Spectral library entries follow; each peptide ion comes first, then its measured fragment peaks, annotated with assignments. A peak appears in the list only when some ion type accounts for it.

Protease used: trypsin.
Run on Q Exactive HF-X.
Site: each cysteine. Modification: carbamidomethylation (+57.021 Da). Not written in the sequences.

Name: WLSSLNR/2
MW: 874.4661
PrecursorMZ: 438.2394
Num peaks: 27
112.087 23 immonium R-NH3
157.060 21 int(SS-H2O)
158.092 31 y1-NH3
159.091 386 immonium W
173.128 40 int(LS-CO)
175.071 23 int(SS)
175.119 120 y1
183.113 12 int(LS-H2O)
201.123 50 int(LS)
228.134 13 int(LN)
270.144 32 int(LSS-H2O)
272.135 68 y2-NH3
272.175 403 a2
288.155 10 int(LSS)
289.161 40 y2
300.170 40 b2
385.218 22 y3-NH3
402.245 35 y3
429.726 23 prec-NH3^2
472.249 15 y4-NH3
489.277 155 y4
558.297 40 y5-H2O
559.281 36 y5-NH3
576.309 999 y5
671.383 39 y6-H2O
672.371 19 y6-NH3
689.393 435 y6
Reliability: 99%

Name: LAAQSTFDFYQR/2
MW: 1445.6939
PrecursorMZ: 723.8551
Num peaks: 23
101.071 363 immonium Q
120.081 679 immonium F
136.076 828 immonium Y
157.134 386 a2
158.093 60 y1-NH3
175.119 409 y1
185.129 641 b2
256.165 138 b3
271.139 83 int(AAQ)
286.153 64 y2-NH3
303.177 66 y2
466.241 144 y3
587.270 88 y9-H2O^2
613.309 491 y4
728.337 273 y5
875.403 382 y6
976.451 417 y7
1045.477 56 y8-H2O
1063.485 999 y8
1174.516 162 y9-NH3
1191.544 199 y9
1262.580 220 y10
1333.623 61 y11
Reliability: 99%

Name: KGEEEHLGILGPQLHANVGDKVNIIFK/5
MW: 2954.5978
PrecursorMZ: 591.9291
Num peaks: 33
101.071 132 immonium Q
110.071 524 immonium H
120.081 599 immonium F
129.102 999 y1-H2O
130.086 244 y1-NH3
147.113 390 y1
284.197 86 int(LGI)
294.181 310 y2
341.218 71 int(NII)
347.145 104 b6-NH3^2
355.658 233 b6^2
407.263 96 y3
412.199 96 b7^2
432.199 117 b8-NH3^2
440.711 276 b8^2
488.741 69 b9-NH3^2
497.252 154 b9^2
573.253 97 b5
598.340 99 y16^3
617.346 200 y17^3
634.391 171 y5
655.041 92 y18^3
659.379 84 y12^2
694.863 89 b13^2
710.309 337 b6
727.908 123 y13^2
733.462 92 y6
784.450 82 y14^2
880.417 73 b8
897.003 72 y16^2
925.518 160 y17^2
982.059 76 y18^2
1033.599 68 y9
Reliability: 99%

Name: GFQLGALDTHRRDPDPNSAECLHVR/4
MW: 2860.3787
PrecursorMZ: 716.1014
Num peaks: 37
101.071 499 immonium Q
102.055 49 immonium E
110.072 161 immonium H
120.081 611 immonium F
129.066 75 int(GA)
175.119 192 y1
177.102 920 a2
189.087 57 int(DT-CO)
205.097 340 b2
214.155 50 int(QL-CO)
217.082 99 int(DT)
242.150 48 int(QL)
257.161 48 y2-NH3
274.187 98 y2
276.135 54 int(FQ)
333.156 338 b3
411.246 92 y3
511.760 229 b10-H2O^2
524.331 73 y4
591.789 77 y10^2
684.362 161 y5
687.332 150 y17^3
734.376 48 b13^2
787.046 55 y20^3
787.383 93 y20^3 iso1
806.057 654 y21^3
813.403 133 y6
840.416 118 b15^2
843.751 634 y22^3
867.408 49 y7-NH3
880.427 73 b16-NH3^2
884.445 64 y7
886.438 402 y23^3
971.472 98 y8
1165.536 61 y10-NH3
1182.569 999 y10
1394.650 210 y12
Reliability: 99%